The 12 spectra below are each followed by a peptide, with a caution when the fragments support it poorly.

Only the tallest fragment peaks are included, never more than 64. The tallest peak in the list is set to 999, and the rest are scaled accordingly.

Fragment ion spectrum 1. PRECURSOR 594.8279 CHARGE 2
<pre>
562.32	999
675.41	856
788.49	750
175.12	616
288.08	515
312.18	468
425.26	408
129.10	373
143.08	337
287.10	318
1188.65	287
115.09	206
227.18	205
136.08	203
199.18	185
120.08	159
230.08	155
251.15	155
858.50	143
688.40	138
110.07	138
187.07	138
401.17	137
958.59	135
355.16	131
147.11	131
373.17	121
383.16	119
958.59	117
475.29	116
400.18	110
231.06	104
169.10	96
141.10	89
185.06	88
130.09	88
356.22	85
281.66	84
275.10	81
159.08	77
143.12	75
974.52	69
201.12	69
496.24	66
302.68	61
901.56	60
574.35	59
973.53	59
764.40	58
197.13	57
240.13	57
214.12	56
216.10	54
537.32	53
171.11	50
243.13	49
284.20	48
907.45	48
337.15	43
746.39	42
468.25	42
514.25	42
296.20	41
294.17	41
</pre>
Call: DN[Deamidated]GLLLHIHR
Estimated confidence: 98%
Intensity explained: 60%; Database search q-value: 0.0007; Residues whose order the peaks leave open: none
Peaks accounted for:
  110.07 immonium H
  143.12 int(GL-CO)
  171.11 int(GL)
  175.12 y1
  199.18 int(LL-CO)
  227.18 int(LL)
  231.06 b2
  251.15 int(LH)
  284.20 int(GLL)
  288.08 b3
  312.18 y2
  373.17 a4
  383.16 b4-H2O
  401.17 b4
  425.26 y3
  496.24 b5-H2O
  514.25 b5
  537.32 y9(2+)
  562.32 y4
  675.41 y5
  746.39 b7-H2O
  764.40 b7
  788.49 y6
  958.59 y8
  1188.65 precursor

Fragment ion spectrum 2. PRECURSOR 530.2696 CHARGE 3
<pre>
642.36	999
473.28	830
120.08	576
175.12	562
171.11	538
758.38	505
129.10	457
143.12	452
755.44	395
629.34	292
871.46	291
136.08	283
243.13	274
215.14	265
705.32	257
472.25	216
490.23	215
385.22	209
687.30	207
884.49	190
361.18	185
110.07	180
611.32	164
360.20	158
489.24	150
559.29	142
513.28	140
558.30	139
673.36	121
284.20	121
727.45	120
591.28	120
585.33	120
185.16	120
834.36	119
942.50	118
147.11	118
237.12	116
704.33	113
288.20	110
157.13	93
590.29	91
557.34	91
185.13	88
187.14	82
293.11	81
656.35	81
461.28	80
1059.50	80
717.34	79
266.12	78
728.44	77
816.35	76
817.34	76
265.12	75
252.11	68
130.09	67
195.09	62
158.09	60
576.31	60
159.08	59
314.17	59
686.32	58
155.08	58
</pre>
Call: RLDSIGLENTEAN[Deamidated]R
Estimated confidence: 90%
Not ruled out: RLDSIGLEN[Deamidated]TEANR, probability 5%
The fragments leave the site open.
Intensity explained: 35%; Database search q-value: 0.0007; Residues whose order the peaks leave open: R1-D3, A12-N13
Peaks accounted for for the leading candidate:
  158.09 y1-NH3
  175.12 y1
  284.20 int(IGL)
  361.18 y3
  385.22 b3
  472.25 b4
  490.23 y4
  557.34 a5
  585.33 b5
  591.28 y5
  642.36 b6
  687.30 y6-H2O
  705.32 y6
  727.45 a7
  755.44 b7
  816.35 y7-H2O
  817.34 y7-NH3
  834.36 y7
  884.49 b8

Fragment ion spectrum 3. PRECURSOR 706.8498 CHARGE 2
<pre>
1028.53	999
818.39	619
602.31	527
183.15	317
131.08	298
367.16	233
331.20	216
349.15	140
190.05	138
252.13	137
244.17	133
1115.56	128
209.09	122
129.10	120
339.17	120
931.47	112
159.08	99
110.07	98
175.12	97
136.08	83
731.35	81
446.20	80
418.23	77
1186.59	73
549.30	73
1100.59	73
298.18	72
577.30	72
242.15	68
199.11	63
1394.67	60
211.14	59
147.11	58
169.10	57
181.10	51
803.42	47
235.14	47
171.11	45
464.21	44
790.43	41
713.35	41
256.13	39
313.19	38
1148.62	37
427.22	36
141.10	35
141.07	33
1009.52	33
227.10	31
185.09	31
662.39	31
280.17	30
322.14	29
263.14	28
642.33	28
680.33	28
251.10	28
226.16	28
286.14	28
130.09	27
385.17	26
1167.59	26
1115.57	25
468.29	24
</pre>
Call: EPASPISEPSSPSK
Estimated confidence: 98%
Intensity explained: 72%; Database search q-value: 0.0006; Residues whose order the peaks leave open: P9-S10, P12-S13
Peaks accounted for:
  129.10 y1-H2O
  130.09 y1-NH3
  131.08 int(AS-CO)
  141.07 int(AS-H2O)
  141.10 int(PA-CO)
  147.11 y1
  159.08 int(AS)
  169.10 int(PA)
  183.15 int(PI-CO)
  185.09 int(SP)
  199.11 a2
  209.09 b2-H2O
  211.14 int(PI)
  227.10 b2
  256.13 int(PAS)
  280.17 int(SPI-H2O)
  298.18 int(SPI)
  313.19 y3-H2O
  331.20 y3
  367.16 b4-H2O
  418.23 y4
  427.22 int(PISE)
  464.21 b5-H2O
  577.30 b6-H2O
  602.31 y6
  642.33 y13(2+)
  713.35 y7-H2O
  731.35 y7
  818.39 y8
  931.47 y9
  1028.53 y10
  1115.56 y11
  1186.59 y12

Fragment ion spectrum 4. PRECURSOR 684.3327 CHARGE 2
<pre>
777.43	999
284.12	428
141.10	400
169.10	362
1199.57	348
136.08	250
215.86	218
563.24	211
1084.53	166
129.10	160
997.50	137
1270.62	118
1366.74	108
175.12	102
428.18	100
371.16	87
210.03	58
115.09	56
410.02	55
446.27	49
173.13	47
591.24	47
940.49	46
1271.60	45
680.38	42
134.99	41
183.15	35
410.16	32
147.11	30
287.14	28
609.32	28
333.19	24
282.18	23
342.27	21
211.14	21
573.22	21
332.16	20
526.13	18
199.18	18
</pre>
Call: PADSGYPAYLASR
Estimated confidence: 99%
Intensity explained: 76%; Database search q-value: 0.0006; Residues whose order the peaks leave open: A8-Y9, A11-S12
Peaks accounted for:
  136.08 immonium Y
  141.10 a2
  169.10 b2
  175.12 y1
  284.12 b3
  332.16 int(YPA)
  333.19 y3
  371.16 b4
  410.16 b5-H2O
  428.18 b5
  446.27 y4
  563.24 a6
  573.22 b6-H2O
  591.24 b6
  680.38 y6
  777.43 y7
  940.49 y8
  997.50 y9
  1199.57 y11
  1270.62 y12

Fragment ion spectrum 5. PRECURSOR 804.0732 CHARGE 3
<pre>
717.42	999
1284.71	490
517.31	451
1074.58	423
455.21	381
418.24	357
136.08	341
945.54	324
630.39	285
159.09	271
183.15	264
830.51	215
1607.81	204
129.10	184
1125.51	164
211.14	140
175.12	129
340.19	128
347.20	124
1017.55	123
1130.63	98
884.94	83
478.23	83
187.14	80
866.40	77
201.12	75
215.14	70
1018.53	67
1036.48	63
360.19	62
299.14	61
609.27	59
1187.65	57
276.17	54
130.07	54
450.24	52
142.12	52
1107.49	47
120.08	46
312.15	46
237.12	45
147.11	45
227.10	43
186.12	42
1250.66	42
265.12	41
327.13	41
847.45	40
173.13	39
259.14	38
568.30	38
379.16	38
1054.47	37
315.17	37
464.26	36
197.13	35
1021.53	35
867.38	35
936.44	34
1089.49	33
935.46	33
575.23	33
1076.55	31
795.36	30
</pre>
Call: YKDAMWASTAPIEDISLVAATR via the M+1 peak
Estimated confidence: 99%
Intensity explained: 76%; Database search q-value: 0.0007; Residues whose order the peaks leave open: Y1-A4, S8-T9
Peaks accounted for:
  136.08 immonium Y
  159.09 immonium W
  173.13 int(IS-CO)
  175.12 y1
  183.15 int(PI-CO)
  201.12 int(IS)
  211.14 int(PI)
  259.14 y2-NH3
  276.17 y2
  315.17 int(KDA)
  340.19 int(PIE)
  347.20 y3
  418.24 y4
  450.24 a4
  455.21 int(PIED)
  464.26 y9-H2O(2+)
  478.23 b4
  517.31 y5
  568.30 int(PIEDI)
  609.27 b5
  630.39 y6
  717.42 y7
  795.36 b6
  830.51 y8
  866.40 b7
  945.54 y9
  1054.47 b9
  1074.58 y10
  1107.49 b10-H2O
  1125.51 b10
  1187.65 y11
  1284.71 y12

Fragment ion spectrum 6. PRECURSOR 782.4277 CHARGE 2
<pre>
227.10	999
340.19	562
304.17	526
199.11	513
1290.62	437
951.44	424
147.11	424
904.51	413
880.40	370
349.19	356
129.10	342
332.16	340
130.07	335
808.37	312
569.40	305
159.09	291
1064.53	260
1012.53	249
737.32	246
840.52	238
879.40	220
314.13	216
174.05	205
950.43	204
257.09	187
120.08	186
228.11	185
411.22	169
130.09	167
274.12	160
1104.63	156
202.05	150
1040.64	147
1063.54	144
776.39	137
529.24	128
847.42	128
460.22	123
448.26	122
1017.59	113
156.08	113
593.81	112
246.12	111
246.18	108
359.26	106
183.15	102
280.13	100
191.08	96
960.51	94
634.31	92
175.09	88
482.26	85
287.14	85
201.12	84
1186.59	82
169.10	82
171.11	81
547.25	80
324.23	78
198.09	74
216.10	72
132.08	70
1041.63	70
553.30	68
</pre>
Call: W[Dioxidation]LQSITSM[Oxidation]PILVK
Estimated confidence: 90%
Intensity explained: 30%; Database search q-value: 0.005; Residues whose order the peaks leave open: W1-L2, T6-M8, P9-I10
Peaks accounted for:
  129.10 y1-H2O
  130.09 y1-NH3
  147.11 y1
  159.09 immonium W
  191.08 a1
  246.18 y2
  304.17 a2
  324.23 int(PIL)
  332.16 b2
  359.26 y3
  460.22 b3
  529.24 b4-H2O
  547.25 b4
  569.40 y5
  840.52 y8-CH4SO
  904.51 y8
  1017.59 y9
  1104.63 y10

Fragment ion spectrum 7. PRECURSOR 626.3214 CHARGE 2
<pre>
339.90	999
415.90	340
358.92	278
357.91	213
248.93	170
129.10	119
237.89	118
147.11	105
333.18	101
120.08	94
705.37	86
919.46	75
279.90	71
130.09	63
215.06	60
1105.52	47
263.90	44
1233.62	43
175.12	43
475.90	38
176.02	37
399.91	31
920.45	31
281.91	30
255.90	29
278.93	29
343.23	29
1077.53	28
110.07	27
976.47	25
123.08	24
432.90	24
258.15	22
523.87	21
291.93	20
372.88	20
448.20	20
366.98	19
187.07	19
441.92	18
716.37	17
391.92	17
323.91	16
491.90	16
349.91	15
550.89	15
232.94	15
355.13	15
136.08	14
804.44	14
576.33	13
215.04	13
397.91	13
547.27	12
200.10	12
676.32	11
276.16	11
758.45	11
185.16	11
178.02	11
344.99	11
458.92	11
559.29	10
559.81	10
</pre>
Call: no confident match

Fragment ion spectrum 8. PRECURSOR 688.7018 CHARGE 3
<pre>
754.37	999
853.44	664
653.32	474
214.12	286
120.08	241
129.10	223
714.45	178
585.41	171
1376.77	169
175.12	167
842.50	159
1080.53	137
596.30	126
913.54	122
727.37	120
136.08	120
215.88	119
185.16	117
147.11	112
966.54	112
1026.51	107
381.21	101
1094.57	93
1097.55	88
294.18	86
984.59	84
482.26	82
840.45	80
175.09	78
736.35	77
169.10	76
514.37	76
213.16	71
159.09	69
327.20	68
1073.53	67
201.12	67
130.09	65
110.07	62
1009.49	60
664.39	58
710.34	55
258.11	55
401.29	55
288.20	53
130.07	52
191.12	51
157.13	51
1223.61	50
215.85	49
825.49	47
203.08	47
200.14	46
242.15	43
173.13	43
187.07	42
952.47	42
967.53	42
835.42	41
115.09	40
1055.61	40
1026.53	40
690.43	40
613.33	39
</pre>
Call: VNLTNANLEGALVTGNTSFK via the M+1 peak
Estimated confidence: 90%
Intensity explained: 68%; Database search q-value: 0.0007; Residues whose order the peaks leave open: V1-N2, T4-A6
Peaks accounted for:
  120.08 immonium F
  129.10 y1-H2O
  130.09 y1-NH3
  147.11 y1
  173.13 int(VT-CO)
  185.16 int(LV-CO)
  187.07 int(EG)
  201.12 int(VT)
  213.16 int(LV)
  214.12 b2
  242.15 int(GAL)
  258.11 int(EGA)
  294.18 y2
  327.20 b3
  381.21 y3
  482.26 y4
  596.30 y5
  613.33 b6
  653.32 y6
  710.34 b7-NH3
  727.37 b7
  736.35 y7-H2O
  754.37 y7
  835.42 y8-H2O
  840.45 b8
  853.44 y8
  952.47 b9-NH3
  966.54 y9
  1009.49 b10-NH3
  1026.51 b10
  1080.53 b11-NH3
  1094.57 y11
  1097.55 b11
  1223.61 y12

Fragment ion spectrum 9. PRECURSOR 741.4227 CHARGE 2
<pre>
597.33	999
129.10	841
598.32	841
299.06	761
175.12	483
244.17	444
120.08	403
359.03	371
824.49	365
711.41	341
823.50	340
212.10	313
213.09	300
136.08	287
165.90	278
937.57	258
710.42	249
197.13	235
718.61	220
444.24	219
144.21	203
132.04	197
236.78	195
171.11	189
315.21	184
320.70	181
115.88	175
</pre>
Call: LGPNYLLLPAN[Deamidated]APK
Estimated confidence: 90%
Intensity explained: 38%; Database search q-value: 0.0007; Residues whose order the peaks leave open: L1-G2, P3-Y5, P9-N11, P13-K14
Peaks accounted for:
  129.10 y1-H2O
  136.08 immonium Y
  171.11 b2
  244.17 y2
  315.21 y3
  598.32 y6
  711.41 y7
  824.49 y8
  937.57 y9

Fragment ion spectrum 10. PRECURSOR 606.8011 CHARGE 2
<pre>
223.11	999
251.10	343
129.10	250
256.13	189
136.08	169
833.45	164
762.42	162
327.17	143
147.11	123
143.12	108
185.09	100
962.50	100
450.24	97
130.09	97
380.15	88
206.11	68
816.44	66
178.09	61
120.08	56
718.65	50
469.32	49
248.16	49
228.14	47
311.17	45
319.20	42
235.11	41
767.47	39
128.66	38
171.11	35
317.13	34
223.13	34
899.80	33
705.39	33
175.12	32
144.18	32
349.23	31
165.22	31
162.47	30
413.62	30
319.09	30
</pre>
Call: SYEAGVGVMATK
Estimated confidence: 99%
Intensity explained: 66%; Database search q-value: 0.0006; Residues whose order the peaks leave open: S1-Y2, V6-V8
Peaks accounted for:
  129.10 y1-H2O
  130.09 y1-NH3
  136.08 immonium Y
  147.11 y1
  223.11 a2
  228.14 int(AGV)
  248.16 y2
  251.10 b2
  319.20 y3
  380.15 b3
  450.24 y4
  705.39 y7
  762.42 y8
  833.45 y9
  962.50 y10

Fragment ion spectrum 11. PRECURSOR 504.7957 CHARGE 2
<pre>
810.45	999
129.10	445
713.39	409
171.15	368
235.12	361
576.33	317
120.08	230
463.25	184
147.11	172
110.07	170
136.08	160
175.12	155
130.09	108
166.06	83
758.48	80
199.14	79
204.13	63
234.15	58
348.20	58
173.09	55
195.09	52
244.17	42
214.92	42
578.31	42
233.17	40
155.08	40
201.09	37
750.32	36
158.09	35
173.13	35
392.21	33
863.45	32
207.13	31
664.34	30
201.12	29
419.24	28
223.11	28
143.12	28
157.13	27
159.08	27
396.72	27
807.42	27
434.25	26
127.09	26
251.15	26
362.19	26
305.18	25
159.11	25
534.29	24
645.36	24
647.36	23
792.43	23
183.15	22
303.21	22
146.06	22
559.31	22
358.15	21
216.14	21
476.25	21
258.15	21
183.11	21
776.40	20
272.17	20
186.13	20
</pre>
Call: VVPHIASASK
Estimated confidence: 99%
Intensity explained: 68%; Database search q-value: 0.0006; Residues whose order the peaks leave open: none
Peaks accounted for:
  110.07 immonium H
  129.10 y1-H2O
  130.09 y1-NH3
  147.11 y1
  159.08 int(AS)
  171.15 a2
  199.14 b2
  216.14 y2-H2O
  234.15 y2
  235.12 int(PH)
  251.15 int(HI)
  305.18 y3
  348.20 int(PHI)
  392.21 y4
  396.72 y8-H2O(2+)
  419.24 int(PHIA)
  463.25 y5
  559.31 y6-NH3
  576.33 y6
  713.39 y7
  792.43 y8-H2O
  810.45 y8

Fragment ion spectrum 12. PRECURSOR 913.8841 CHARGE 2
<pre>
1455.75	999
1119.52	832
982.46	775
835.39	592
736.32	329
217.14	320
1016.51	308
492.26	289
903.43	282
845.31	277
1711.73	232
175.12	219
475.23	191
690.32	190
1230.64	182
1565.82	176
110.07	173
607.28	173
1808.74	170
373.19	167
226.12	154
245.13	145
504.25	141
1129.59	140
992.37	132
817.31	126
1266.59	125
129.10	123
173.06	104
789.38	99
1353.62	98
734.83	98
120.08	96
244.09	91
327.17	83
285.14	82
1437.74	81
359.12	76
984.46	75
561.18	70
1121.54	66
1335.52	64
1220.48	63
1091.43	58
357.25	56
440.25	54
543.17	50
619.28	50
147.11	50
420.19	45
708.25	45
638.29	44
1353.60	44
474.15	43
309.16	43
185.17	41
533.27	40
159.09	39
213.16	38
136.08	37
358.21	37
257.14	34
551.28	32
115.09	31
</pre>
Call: DGADDSFHFVEDW[Dioxidation]VR
Estimated confidence: 90%
Intensity explained: 55%; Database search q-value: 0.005; Residues whose order the peaks leave open: W13-V14
Peaks accounted for:
  110.07 immonium H
  120.08 immonium F
  159.09 immonium W
  173.06 b2
  175.12 y1
  244.09 b3
  257.14 int(FH-CO)
  285.14 int(FH)
  359.12 b4
  474.15 b5
  475.23 y3-NH3
  492.26 y3
  543.17 b6-H2O
  561.18 b6
  607.28 y4
  708.25 b7
  734.83 y11(2+)
  736.32 y5
  817.31 a8
  835.39 y6
  845.31 b8
  982.46 y7
  992.37 b9
  1091.43 b10
  1119.52 y8
  1220.48 b11
  1266.59 y9
  1335.52 b12
  1353.62 y10
  1711.73 y14

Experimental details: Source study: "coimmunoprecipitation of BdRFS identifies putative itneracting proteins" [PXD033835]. In terms of species, the sample is from Brachypodium distachyon. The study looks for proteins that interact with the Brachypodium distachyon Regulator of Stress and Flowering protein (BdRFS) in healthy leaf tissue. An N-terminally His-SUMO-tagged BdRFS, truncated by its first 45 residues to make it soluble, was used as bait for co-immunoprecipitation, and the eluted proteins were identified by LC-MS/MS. The peptides come from proteins digested with trypsin. MS used: Q Exactive HF. The software merged each recognised isotope cluster into one peak at charge 1.